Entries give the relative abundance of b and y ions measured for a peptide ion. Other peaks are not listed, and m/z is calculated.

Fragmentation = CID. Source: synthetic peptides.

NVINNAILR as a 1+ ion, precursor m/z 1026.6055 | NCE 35
288.2030 : 3 y2
327.2027 : 14 b3
401.2871 : 59 y3
441.2456 : 10 b4
472.3242 : 28 y4
555.2885 : 13 b5
586.3671 : 30 y5
626.3256 : 100 b6
700.4100 : 20 y6
739.4097 : 45 b7
813.4941 : 25 y7
852.4938 : 15 b8
912.5625 : 17 y8

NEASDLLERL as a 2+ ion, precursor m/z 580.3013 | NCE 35
244.0928 : 36 b2
288.2030 : 22 y2
315.1299 : 22 b3
322.2105 : 3 y5^2
379.7240 : 2 y6^2
402.1619 : 15 b4
417.2456 : 36 y3
423.2400 : 27 y7^2
458.7585 : 7 y8^2
514.7540 : 95 b9^2
517.1889 : 20 b5
523.2798 : 17 y9^2
530.3297 : 36 y4
630.2729 : 17 b6
643.4138 : 17 y5
743.3570 : 15 b7
758.4407 : 22 y6
845.4727 : 100 y7
872.3996 : 12 b8
916.5098 : 71 y8
1028.5007 : 2 b9

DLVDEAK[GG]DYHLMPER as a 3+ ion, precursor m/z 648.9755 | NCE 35
201.1108 : 15 y3^2
229.1183 : 17 b2
328.1867 : 6 b3
391.7025 : 9 y6^2
401.2143 : 12 y3
443.2137 : 3 b4
473.2342 : 44 y7^2
500.7327 : 1 b8^2
530.7477 : 12 y8^2
532.2548 : 13 y4
572.2562 : 5 b5
582.2644 : 1 b9^2
643.2933 : 1 b6
687.3351 : 28 y10^2
707.3359 : 4 b11^2
751.8564 : 18 y11^2
772.8561 : 5 b12^2
782.3978 : 3 y6
809.3699 : 100 y12^2
821.3825 : 3 b13^2
858.9041 : 48 y13^2
885.4312 : 4 b7
885.9038 : 2 b14^2
915.4462 : 2 y14^2
945.4611 : 3 y7
1000.4582 : 9 b8
1060.4880 : 1 y8

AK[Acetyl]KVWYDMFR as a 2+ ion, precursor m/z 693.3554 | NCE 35
242.1499 : 17 b2
322.1874 : 2 y2
370.2449 : 8 b3
453.2278 : 27 y3
467.2451 : 9 b7^2
469.3133 : 36 b4
508.7366 : 1 y7^2
568.2548 : 11 y4
572.7841 : 38 y8^2
606.2995 : 2 b9^2
655.3926 : 13 b5
657.8368 : 10 y9^2
731.3181 : 24 y5
818.4559 : 6 b6
917.3975 : 100 y6
933.4829 : 21 b7
1016.4658 : 75 y7
1064.5233 : 2 b8
1144.5608 : 35 y8
1211.5918 : 3 b9

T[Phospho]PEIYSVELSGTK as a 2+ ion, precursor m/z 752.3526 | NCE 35
248.1605 : 2 y2
279.0740 : 7 b2
305.1819 : 6 y3
317.6740 : 1 y6^2
367.2082 : 2 y7^2
392.2140 : 12 y4
408.1166 : 12 b3
410.7242 : 3 y8^2
492.2558 : 7 y9^2
505.2980 : 13 y5
521.2007 : 25 b4
548.7979 : 3 y10^2
613.3192 : 10 y11^2
634.3406 : 31 y6
661.8455 : 25 y12^2
684.2640 : 12 b5
733.4091 : 18 y7
771.2961 : 4 b6
820.4411 : 39 y8
870.3645 : 5 b7
983.5044 : 100 y9
999.4070 : 3 b8
1096.5885 : 44 y10
1112.4911 : 2 b9
1199.5232 : 1 b10
1225.6311 : 12 y11
1322.6838 : 8 y12
1357.5923 : 2 b12

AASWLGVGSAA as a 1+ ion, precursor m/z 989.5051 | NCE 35
461.2354 : 21 y6
529.2769 : 7 b5
574.3195 : 16 y7
586.2984 : 7 b6
685.3668 : 52 b7
742.3882 : 20 b8
760.3988 : 16 y8
829.4203 : 38 b9
847.4308 : 14 y9
900.4574 : 100 b10
918.4680 : 2 y10

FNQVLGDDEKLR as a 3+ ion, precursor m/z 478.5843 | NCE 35
175.1190 : 28 y1
208.6526 : 1 y3^2
262.1186 : 3 b2
273.1739 : 2 y4^2
288.2030 : 89 y2
330.6874 : 21 y5^2
388.2009 : 100 y6^2
390.1772 : 2 b3
416.2980 : 14 y3
473.2536 : 3 y8^2
489.2456 : 6 b4
522.7878 : 30 y9^2
545.3406 : 10 y4
573.7749 : 11 b10^2
586.8171 : 5 y10^2
602.3297 : 5 b5
630.3170 : 5 b11^2
643.8386 : 43 y11^2
659.3511 : 34 b6
660.3675 : 61 y5
774.3781 : 16 b7
775.3945 : 19 y6
832.4159 : 1 y7
889.4050 : 7 b8

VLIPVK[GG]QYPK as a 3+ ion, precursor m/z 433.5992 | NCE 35
213.1598 : 18 b2
244.1656 : 3 y2
326.2438 : 6 b3
382.7551 : 1 b6^2
389.2163 : 3 y5^2
407.2289 : 2 y3
438.7505 : 2 y6^2
487.2769 : 71 y7^2
522.3650 : 1 b5
535.2875 : 5 y4
543.8190 : 100 y8^2
600.3610 : 6 y9^2

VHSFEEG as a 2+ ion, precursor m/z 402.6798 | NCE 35
205.0819 : 10 y2
237.1346 : 1 b2
300.6425 : 3 b5^2
324.1666 : 27 b3
353.1456 : 1 y6^2
365.1638 : 100 b6^2
471.2350 : 3 b4
568.2249 : 1 y5
600.2776 : 35 b5
729.3203 : 18 b6

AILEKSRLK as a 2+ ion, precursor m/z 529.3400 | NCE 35
185.1284 : 14 b2
260.1969 : 3 y2
298.2125 : 10 b3
316.2161 : 6 y5^2
380.7374 : 6 y6^2
399.7452 : 13 b7^2
416.2980 : 5 y3
427.2551 : 8 b4
437.2794 : 100 y7^2
456.2873 : 9 b8^2
493.8215 : 14 y8^2
503.3300 : 42 y4
555.3501 : 1 b5
631.4250 : 44 y5
642.3821 : 2 b6
760.4676 : 33 y6
798.4832 : 7 b7
873.5516 : 29 y7
911.5673 : 8 b8